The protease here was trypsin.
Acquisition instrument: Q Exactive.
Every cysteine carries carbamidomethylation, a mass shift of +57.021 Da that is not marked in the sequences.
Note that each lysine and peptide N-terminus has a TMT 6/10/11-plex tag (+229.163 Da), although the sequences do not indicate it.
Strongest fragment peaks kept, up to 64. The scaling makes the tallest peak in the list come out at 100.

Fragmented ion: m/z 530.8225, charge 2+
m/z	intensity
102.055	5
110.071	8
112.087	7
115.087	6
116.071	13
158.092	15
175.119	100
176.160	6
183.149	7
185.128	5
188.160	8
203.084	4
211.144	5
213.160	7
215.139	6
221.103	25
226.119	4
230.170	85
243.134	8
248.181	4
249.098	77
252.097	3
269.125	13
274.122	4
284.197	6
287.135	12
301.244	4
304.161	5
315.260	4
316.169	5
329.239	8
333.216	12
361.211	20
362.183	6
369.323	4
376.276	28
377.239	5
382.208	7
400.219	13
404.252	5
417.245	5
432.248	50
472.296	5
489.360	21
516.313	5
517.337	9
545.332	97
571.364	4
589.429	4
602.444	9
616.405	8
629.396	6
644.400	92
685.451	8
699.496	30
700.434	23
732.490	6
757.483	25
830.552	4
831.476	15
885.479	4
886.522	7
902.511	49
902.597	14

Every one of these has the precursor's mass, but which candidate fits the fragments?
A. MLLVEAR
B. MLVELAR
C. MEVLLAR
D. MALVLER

D
The counts of b and y ions that match are 4 for A, 4 for B, 4 for C and 12 for D.

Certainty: 0.99
Annotation: 102.055 E immonium | 112.087 R-NH3 immonium | 158.092 y1-NH3 | 175.119 y1 | 185.128 int AL | 213.160 int LV | 215.139 int LE-CO | 230.170 tag ion | 243.134 int LE | 284.197 int ALV | 287.135 y2-NH3 | 304.161 y2 | 333.216 a1 | 361.211 b1 | 400.219 y3-NH3 | 404.252 a2 | 417.245 y3 | 432.248 b2 | 516.313 y4 | 517.337 a3 | 545.332 b3 | 616.405 a4 | 629.396 y5 | 644.400 b4 | 700.434 y6 | 757.483 b5 | 886.522 b6